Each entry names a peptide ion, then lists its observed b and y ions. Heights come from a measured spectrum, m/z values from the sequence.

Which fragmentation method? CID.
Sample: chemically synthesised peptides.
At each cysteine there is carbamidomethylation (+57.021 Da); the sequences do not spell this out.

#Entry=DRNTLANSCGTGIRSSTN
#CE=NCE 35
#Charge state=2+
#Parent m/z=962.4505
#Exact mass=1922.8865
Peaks
#1 671.347; 17 b6
#2 758.868; 52 b14++
#3 785.390; 34 b7
#4 802.384; 17 b15++
#5 892.448; 17 y9
#6 896.424; 1000 b17++
#7 904.937; 948 y17++
#8 1139.511; 17 y11
#9 1253.554; 34 y12
#10 1324.591; 34 y13
#11 1360.627; 17 b13

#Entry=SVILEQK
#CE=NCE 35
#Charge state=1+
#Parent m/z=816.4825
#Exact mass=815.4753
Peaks
#1 275.171; 340 y2
#2 300.192; 470 b3
#3 404.214; 270 y3
#4 413.276; 280 b4
#5 517.298; 1000 y4
#6 542.318; 390 b5
#7 630.382; 840 y5
#8 670.377; 140 b6
#9 729.451; 20 y6

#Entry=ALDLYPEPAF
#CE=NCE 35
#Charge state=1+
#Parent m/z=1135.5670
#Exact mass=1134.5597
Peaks
#1 334.176; 150 y3
#2 413.239; 10 b4
#3 463.219; 70 y4
#4 560.271; 1000 y5
#5 576.303; 180 b5
#6 673.356; 20 b6
#7 723.335; 160 y6
#8 802.398; 240 b7
#9 836.419; 30 y7
#10 951.446; 20 y8
#11 970.488; 290 b9

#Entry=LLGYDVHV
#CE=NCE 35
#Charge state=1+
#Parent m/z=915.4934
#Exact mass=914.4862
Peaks
#1 354.214; 100 y3
#2 469.241; 50 y4
#3 562.287; 50 b5
#4 632.304; 40 y5
#5 661.356; 120 b6
#6 689.325; 230 y6
#7 798.414; 1000 b7
#8 802.409; 40 y7